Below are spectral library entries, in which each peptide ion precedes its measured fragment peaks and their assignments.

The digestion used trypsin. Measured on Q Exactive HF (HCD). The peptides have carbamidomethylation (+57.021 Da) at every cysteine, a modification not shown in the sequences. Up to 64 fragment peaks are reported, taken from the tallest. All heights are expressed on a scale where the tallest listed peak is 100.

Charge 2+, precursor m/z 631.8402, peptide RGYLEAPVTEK
101.071	8	?
102.055	12	immonium E
110.071	7	?
129.102	77	y1-H2O
130.086	36	y1-NH3
134.749	7	?
136.076	32	immonium Y
143.118	10	?
147.112	98	y1
158.092	8	?
175.118	13	?
186.123	46	?
209.005	54	?
209.029	17	?
210.026	83	?
214.119	42	?
231.097	11	internal-TE
240.135	11	?
244.128	9	?
249.159	12	?
258.144	52	y2-H2O
276.156	61	y2
280.165	28	?
285.153	9	?
302.098	37	?
327.202	43	?
377.201	100	y3
394.211	14	b7++
460.233	9	?
469.760	13	?
485.264	8	b9-H2O++
513.251	9	?
526.304	13	?
555.312	12	y5-H2O
573.332	28	y5
574.310	9	?
588.345	35	?
614.322	32	?
619.315	29	b5
622.830	35	precursor-H2O++
623.332	44	precursor-NH3++
644.366	9	y6
674.348	11	?
683.356	14	?
690.357	88	b6
692.432	35	?
754.394	17	?
825.434	53	?
858.481	39	a8
872.472	9	?
886.476	99	b8
938.519	18	?
969.504	10	b9-H2O
987.514	55	b9
1051.581	17	?
1088.564	10	y10-H2O
1116.578	57	b10
1134.570	11	?
ID confidence: very high

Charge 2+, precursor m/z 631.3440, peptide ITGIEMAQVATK
110.071	9	?
120.082	13	?
129.102	11	y1-H2O
136.076	20	?
142.123	31	?
143.118	33	internal-GI-CO
147.113	21	y1
171.113	15	internal-GI
175.118	14	?
183.148	10	?
185.164	13	?
187.144	91	a2
197.129	17	b2-H2O
208.820	60	?
208.844	32	?
215.139	62	b2
231.107	9	?
242.150	46	?
248.159	8	y2
254.150	59	b3-H2O
272.160	39	b3
302.065	18	?
302.106	35	?
319.199	17	y3
333.125	9	?
357.248	37	?
361.193	13	?
418.264	18	y4
496.246	13	?
546.315	9	y5
564.297	11	?
602.361	14	?
617.366	33	y6
748.400	48	y7
759.327	10	?
877.447	100	y8
950.298	14	?
991.473	11	?
1047.551	78	y10
1148.607	20	y11
ID confidence: very high

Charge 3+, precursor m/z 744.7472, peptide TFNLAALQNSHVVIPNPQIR
101.072	4	immonium Q
120.081	11	immonium F
175.119	6	y1
176.107	2	?
183.113	2	?
200.140	17	internal-NL-CO
208.946	6	?
208.970	3	?
221.129	100	a2
221.147	2	?
228.134	12	internal-NL
249.123	38	b2
262.118	12	internal-FN
299.171	7	internal-NLA
302.089	5	?
335.170	4	a3
362.708	5	y6++
363.118	2	?
363.166	44	b3
370.208	6	internal-NLAA
375.202	2	internal-FNL
391.233	4	?
401.217	2	?
448.254	7	a4
458.238	2	b4-H2O
476.250	12	b4
502.266	4	?
513.317	12	y4
547.287	4	b5
586.848	4	y10++
601.300	2	b6-NH3
627.352	2	y5
630.367	2	y11++
679.349	2	?
687.385	5	y12++
722.364	4	?
724.410	75	y6
742.411	2	y13-H2O++
742.908	6	y13-NH3++
750.387	5	?
751.414	8	y13++
778.420	2	?
807.955	15	y14++
821.427	7	?
835.468	3	?
837.494	20	y7
843.476	35	y15++
849.458	2	?
870.983	2	?
878.995	52	y16++
920.501	6	?
935.542	15	y17++
936.563	33	y8
962.537	2	?
984.045	6	y18-NH3++
992.557	27	y18++
1033.582	8	?
1035.629	14	y9
1048.547	2	?
1147.632	6	?
1172.688	6	y10
1259.722	5	y11
1260.706	6	?
1373.753	4	y12
ID confidence: very high

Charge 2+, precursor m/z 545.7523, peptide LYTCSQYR
101.071	2	immonium Q
119.049	1	?
119.081	4	?
129.102	3	?
136.076	74	immonium Y
158.092	1	y1-NH3
175.119	10	y1
200.139	3	?
201.122	2	?
209.497	9	?
237.122	5	internal-YT-CO
249.160	72	a2
249.190	1	?
257.123	1	?
262.085	4	internal-TC
265.118	4	internal-YT
276.153	2	?
277.155	20	b2
302.068	1	?
302.103	2	?
312.177	4	?
321.156	2	y2-NH3
338.182	6	y2
353.170	1	?
357.154	2	y5++
377.152	2	?
378.204	1	b3
396.485	1	?
398.674	2	y6-H2O++
407.676	5	y6++
466.237	7	y3
469.213	4	?
480.205	13	y7-H2O++
485.732	4	?
486.727	6	?
536.749	5	precursor-H2O++
553.272	23	y4
571.292	4	?
571.814	1	?
713.303	28	y5
770.328	1	?
797.327	1	y6-NH3
814.351	100	y6
824.333	6	?
959.398	6	y7-H2O
977.416	15	y7
ID confidence: very high